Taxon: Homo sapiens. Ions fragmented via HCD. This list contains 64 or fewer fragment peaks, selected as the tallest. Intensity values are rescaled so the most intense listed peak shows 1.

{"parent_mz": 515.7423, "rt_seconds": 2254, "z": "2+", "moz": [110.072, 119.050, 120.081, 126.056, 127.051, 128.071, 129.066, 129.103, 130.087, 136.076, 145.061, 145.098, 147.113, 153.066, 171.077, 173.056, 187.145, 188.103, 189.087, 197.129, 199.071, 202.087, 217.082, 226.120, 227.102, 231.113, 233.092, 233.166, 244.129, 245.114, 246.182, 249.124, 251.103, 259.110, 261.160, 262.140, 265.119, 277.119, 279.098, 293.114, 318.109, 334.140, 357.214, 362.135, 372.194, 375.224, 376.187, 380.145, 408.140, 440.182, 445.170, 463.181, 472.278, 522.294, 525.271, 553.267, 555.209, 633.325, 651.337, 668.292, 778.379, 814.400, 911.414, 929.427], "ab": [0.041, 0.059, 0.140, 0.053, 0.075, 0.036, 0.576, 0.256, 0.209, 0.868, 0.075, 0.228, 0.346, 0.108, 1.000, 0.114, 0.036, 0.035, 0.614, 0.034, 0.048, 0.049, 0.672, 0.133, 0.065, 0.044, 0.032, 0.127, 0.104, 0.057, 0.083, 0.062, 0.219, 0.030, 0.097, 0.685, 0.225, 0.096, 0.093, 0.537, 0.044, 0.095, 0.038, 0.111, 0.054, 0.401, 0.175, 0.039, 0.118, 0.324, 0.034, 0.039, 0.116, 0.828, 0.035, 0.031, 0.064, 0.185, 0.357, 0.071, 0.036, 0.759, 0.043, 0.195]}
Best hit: TDYEFLDK (99%)
Modifications: none
Calculated monoisotopic mass: 1029.4655 Da
Precursor mass error: +4.4 ppm
Backbone bonds with an ion: 7 of 7
Protein: Protein-lysine methyltransferase METTL21C (METTL21C, Q5VZV1)
Organism: Homo sapiens
Measured neutral mass: 1029.470 Da
Order not fixed by the main ion series: none
Marked peaks: 120.081 (immonium F); 129.103 (y1-H2O); 130.087 (y1-NH3); 136.076 (immonium Y); 147.113 (y1); 189.087 (a2); 199.071 (b2-H2O); 217.082 (b2); 233.166 (internal FL-CO); 244.129 (y2-H2O); 245.114 (y2-NH3); 249.124 (internal EF-CO); 251.103 (internal DY-CO); 259.110 (internal EF-H2O); 261.160 (internal FL); 262.140 (y2); 265.119 (internal YE-CO); 277.119 (internal EF); 279.098 (internal DY); 293.114 (internal YE); 357.214 (y3-H2O); 362.135 (b3-H2O); 375.224 (y3); 376.187 (internal FLD); 380.145 (b3); 408.140 (internal DYE); 440.182 (internal YEF); 522.294 (y4); 553.267 (internal YEFL); 555.209 (internal DYEF); 633.325 (y5-H2O); 651.337 (y5); 814.400 (y6); 911.414 (y7-H2O); 929.427 (y7)